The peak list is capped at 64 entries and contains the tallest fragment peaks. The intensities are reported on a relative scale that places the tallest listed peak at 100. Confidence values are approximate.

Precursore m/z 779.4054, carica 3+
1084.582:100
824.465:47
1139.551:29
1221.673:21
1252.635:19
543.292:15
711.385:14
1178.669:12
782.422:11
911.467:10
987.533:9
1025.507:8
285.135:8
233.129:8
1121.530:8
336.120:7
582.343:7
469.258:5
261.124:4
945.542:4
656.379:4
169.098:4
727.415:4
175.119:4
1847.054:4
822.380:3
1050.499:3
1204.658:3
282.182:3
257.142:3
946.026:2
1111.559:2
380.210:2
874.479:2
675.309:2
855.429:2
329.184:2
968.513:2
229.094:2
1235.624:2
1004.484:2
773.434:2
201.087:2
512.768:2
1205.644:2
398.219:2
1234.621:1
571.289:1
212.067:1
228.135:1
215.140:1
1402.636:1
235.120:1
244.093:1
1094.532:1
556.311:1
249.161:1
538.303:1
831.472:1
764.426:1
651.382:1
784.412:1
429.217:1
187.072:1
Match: HFLALEAENNLPYPALPEAAR
Assignment confidence: 99%
Mods: none | Formula: C107H162N28O31 | Calculated mass: 2335.1961 Da | Precursor error: -0.7 ppm | Explained intensity: 76% | Bond coverage: 16 of 20 | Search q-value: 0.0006
Fragment annotation: int. PA at 169.098, y1 at 175.119, int. EA at 201.087, int. NL at 228.135, int. NN at 229.094, int. PY-CO at 233.129, int. EN at 244.093, a2 at 257.142, int. PY at 261.124, int. PAL at 282.182, b2 at 285.135, b3-H2O at 380.210, b3 at 398.219, int. PYPA at 429.217, b4 at 469.258, y5 at 543.292, b5 at 582.343, y6 at 656.379, b6 at 711.385, y7 at 727.415, b7 at 782.422, y8 at 824.465, b8 at 911.467, y9 at 987.533, b9 at 1025.507, y10 at 1084.582, a10 at 1111.559, b10 at 1139.551, b11-H2O at 1234.621, b11-H2O 13C at 1235.624, b11 at 1252.635

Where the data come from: Sample species: Enterobacter cloacae. Recorded for this sample: strain: ATCC 23355; material: cell lysate; extract: streptavidin enrichment of click-labelled proteins. Peptides were generated by digestion with trypsin. What were the spectra measured on? Q Exactive Plus. Note that fragments of known charge are reported as if singly charged.